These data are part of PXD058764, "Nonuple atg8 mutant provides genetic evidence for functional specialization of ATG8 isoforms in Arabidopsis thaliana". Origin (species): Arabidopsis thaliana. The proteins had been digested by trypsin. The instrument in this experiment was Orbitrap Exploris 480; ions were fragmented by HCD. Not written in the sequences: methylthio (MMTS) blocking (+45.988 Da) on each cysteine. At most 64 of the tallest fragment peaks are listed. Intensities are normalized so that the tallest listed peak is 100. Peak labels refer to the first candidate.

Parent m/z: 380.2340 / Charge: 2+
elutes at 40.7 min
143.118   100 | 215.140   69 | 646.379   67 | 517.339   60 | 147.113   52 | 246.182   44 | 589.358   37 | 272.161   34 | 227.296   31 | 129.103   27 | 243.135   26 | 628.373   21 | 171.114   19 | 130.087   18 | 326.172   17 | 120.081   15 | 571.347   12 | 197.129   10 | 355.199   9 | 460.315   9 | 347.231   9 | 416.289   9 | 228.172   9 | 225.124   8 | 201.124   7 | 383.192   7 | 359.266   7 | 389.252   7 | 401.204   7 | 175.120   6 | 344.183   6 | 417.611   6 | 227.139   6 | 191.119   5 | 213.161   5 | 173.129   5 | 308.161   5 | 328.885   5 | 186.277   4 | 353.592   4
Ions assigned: 147.11 (y1 +K) | 246.18 (y2 +V) | 359.27 (y3 +L) | 416.29 (y4 +G) | 517.34 (y5 +T) | 646.38 (y6 +E) | 243.14 (b2 +LE) | 344.18 (b3 +T) | 401.20 (b4 +G) | 129.10 (y1-H2O) | 130.09 (y1-NH3) | 228.17 (y2-H2O) | 628.37 (y6-H2O) | 225.12 (b2-H2O) | 326.17 (b3-H2O) | 383.19 (b4-H2O) | 215.14 (a2) | 143.12 (internal GL-CO) | 171.11 (internal GL) | 213.16 (internal LV) | 272.16 (internal TGL)
Best candidate: LETGLVK [near certain]
Modifications: none | Chemical formula: C34H62N8O11 | Calculated mass: 758.4538 Da | Intensity explained: 76% | Cleavages seen: 6 of 6 | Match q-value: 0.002 | Precursor neutral mass: 758.453 Da | Stretches of unproven order: none